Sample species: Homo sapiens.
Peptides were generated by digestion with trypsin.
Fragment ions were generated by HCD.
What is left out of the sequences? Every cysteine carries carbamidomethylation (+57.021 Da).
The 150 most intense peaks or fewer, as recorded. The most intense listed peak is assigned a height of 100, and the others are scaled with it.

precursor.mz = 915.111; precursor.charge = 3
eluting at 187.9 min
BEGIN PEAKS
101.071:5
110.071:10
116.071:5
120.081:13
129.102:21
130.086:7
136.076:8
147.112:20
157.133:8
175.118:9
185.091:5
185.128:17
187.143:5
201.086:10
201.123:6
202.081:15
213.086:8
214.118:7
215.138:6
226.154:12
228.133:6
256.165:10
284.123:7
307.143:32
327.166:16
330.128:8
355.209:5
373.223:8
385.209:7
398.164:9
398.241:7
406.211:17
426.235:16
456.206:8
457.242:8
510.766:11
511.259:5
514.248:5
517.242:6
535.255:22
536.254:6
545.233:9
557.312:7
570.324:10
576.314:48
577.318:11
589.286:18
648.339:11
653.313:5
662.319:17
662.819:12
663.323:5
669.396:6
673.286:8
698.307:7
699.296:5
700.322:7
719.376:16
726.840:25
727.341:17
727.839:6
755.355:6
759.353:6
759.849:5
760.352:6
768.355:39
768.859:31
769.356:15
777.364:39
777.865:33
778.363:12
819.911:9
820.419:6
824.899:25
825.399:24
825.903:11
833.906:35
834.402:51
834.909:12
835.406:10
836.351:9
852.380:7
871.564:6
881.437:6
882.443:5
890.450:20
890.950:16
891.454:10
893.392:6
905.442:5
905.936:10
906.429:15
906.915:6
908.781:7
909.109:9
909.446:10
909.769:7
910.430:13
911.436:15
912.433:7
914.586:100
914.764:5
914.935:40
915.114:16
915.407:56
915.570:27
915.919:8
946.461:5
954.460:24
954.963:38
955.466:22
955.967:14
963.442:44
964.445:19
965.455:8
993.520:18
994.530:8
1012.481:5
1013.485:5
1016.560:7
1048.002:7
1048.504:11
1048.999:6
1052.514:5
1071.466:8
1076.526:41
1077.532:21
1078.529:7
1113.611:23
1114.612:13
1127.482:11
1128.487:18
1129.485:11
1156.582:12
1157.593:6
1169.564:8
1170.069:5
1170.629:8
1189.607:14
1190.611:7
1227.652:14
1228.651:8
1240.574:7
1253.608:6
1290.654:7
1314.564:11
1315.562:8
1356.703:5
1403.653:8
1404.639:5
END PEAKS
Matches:
  KPFPINHGETSDETLLEDAIEVCK selected as M+1, probability 90%
Mods: only the fixed ones | Share of listed intensity explained: 51% | Protein's organism: Homo sapiens | Precursor neutral mass: 2742.311 Da (M+1 peak) | Order not fixed by the main ion series: K1-P2, P4-E9, T10-D12
Ions assigned:
immonium H 110.071
immonium F 120.081
y1-H2O 129.102
y1-NH3 130.086
y1 147.112
AI-CO internal 157.133
AI internal 185.128
TL-CO internal 187.143
TL internal 215.138
b2 226.154
IN internal 228.133
y2 307.143
b3-H2O 355.209
b3 373.223
y3 406.211
b9++ 510.766
y4-H2O 517.242
y4 535.255
y4 13C 536.254
y5 648.339
b12-H2O++ 653.313
b12++ 662.319
b12++ 13C 662.819
b12++ 13C2 663.323
y6 719.376
b13++ 726.840
b13++ 13C 727.341
b13++ 13C2 727.839
y13-NH3++ 759.353
y13-NH3++ 13C 759.849
y13-NH3++ 13C2 760.352
b14-H2O++ 768.355
b14-H2O++ 13C 768.859
b14-H2O++ 13C2 769.356
b14++ 777.364
b14++ 13C 777.865
b14++ 13C2 778.363
b15-H2O++ 824.899
b15-H2O++ 13C 825.399
b15-H2O++ 13C2 825.903
b15++ 833.906
y7 834.402
y7 13C 835.406
b16-H2O++ 881.437
b16++ 890.450
b16++ 13C 890.950
b16++ 13C2 891.454
precursor-H2O+++ 908.781
precursor-H2O+++ 13C 909.109
precursor-H2O+++ 13C2 909.446
b17-NH3++ 946.461
b17++ 954.963
b17++ 13C 955.466
b17++ 13C2 955.967
y8 963.442
y8 13C 964.445
y8 13C2 965.455
b18++ 1012.481
b19++ 1048.002
b19++ 13C 1048.504
b19++ 13C2 1048.999
y9 1076.526
y9 13C 1077.532
y9 13C2 1078.529
y10 1189.607
y10 13C 1190.611
y11 1290.654